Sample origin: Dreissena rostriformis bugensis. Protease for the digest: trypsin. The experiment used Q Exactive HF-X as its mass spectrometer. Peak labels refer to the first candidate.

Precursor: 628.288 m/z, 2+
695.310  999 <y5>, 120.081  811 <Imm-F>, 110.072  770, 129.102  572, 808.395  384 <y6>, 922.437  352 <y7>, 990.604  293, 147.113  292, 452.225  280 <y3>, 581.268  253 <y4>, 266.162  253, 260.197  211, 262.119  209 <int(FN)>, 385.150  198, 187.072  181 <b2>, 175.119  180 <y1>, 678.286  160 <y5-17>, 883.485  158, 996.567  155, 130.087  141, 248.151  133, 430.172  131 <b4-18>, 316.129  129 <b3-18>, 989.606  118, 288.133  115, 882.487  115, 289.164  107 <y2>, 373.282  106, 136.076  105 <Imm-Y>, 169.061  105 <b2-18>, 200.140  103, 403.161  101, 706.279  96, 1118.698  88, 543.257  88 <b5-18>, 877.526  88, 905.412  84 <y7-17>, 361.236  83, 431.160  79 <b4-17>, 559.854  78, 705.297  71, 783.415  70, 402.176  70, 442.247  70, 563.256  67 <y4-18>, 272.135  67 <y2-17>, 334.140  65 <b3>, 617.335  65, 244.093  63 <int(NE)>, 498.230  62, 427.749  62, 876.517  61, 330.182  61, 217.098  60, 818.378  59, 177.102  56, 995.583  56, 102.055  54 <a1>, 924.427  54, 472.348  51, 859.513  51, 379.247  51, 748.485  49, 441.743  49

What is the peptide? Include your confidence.
1. EGFNINEYNR | firm
Further peaks fit a co-eluting peptide: HKLEGFAVLLK/2 at m/z 627.88, with y1 147.113, y2 260.197, b2 266.162, y3 373.282, b3 379.247, y4 472.348, b7 783.415, y8 876.517, b8 882.487, y9 989.606